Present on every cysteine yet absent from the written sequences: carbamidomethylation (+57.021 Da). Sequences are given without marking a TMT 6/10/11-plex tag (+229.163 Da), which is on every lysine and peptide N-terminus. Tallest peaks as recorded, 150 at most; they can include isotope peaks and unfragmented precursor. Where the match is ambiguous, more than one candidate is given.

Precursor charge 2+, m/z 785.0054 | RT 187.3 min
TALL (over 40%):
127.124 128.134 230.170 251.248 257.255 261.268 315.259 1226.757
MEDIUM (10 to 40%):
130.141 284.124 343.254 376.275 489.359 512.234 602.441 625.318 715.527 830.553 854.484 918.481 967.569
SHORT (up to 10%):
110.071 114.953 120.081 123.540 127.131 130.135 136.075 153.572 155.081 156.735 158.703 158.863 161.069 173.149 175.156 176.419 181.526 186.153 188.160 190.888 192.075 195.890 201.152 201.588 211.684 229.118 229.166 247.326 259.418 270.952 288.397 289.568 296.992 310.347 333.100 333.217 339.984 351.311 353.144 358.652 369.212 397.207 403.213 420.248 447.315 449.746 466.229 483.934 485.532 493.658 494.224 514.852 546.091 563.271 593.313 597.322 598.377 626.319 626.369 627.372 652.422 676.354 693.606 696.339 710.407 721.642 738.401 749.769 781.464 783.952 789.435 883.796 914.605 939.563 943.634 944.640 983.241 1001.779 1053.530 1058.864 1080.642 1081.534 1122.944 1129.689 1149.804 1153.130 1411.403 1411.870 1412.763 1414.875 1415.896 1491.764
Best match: LPGEIDLILK
Certainty: 99%
Elemental formula: C68[13C]8H131N13[15N]2O19; Monoisotopic mass: 1567.9955 Da; Error: +0.5 ppm; Protein: NAD(P)H oxidase (H2O2-forming) (MGAL_10B090349, A0A8B6GX76); Protein positions: 759-768; Species: Mytilus galloprovincialis
Peak labels: 127.12 (tag reporter) | 127.13 (tag reporter) | 128.13 (tag reporter) | 130.14 (tag reporter) | 130.14 (tag reporter) | 230.17 (tag ion) | 284.12 (PGE internal) | 315.26 (a1) | 343.25 (b1) | 376.28 (y1) | 397.21 (PGEI internal) | 489.36 (y2) | 512.23 (PGEID internal) | 598.38 (a4) | 602.44 (y3) | 625.32 (PGEIDL internal) | 626.32 (PGEIDL internal+i) | 626.37 (b4) | 627.37 (b4+i) | 715.53 (y4) | 830.55 (y5) | 854.48 (b6) | 939.56 (a7) | 943.63 (y6) | 944.64 (y6+i) | 967.57 (b7) | 1080.64 (b8) | 1129.69 (y8) | 1226.76 (y9)
Further peaks fit a co-eluting peptide: MSDLIEYLK/2 at m/z 785.45, with 563.27 (b3) | 652.42 (y3) | 676.35 (b4) | 781.46 (y4) | 789.44 (b5) | 918.48 (b6) | 1081.53 (b7)

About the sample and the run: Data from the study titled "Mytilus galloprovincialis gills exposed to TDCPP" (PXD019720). The material is from Mytilus galloprovincialis. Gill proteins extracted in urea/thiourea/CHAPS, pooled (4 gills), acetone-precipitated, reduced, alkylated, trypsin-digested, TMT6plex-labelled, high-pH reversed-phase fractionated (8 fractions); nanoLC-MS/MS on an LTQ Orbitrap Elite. Conditions of this sample: run type: fraction series; material: gills; mixed conditions: control, solvent control (acetone) and TDCPP 10 µg/L at 7 and 28 days; extract: high pH reversed-phase peptide fraction; fraction: fraction 6. Protease for the digest: trypsin. For these measurements the instrument was LTQ Orbitrap Elite.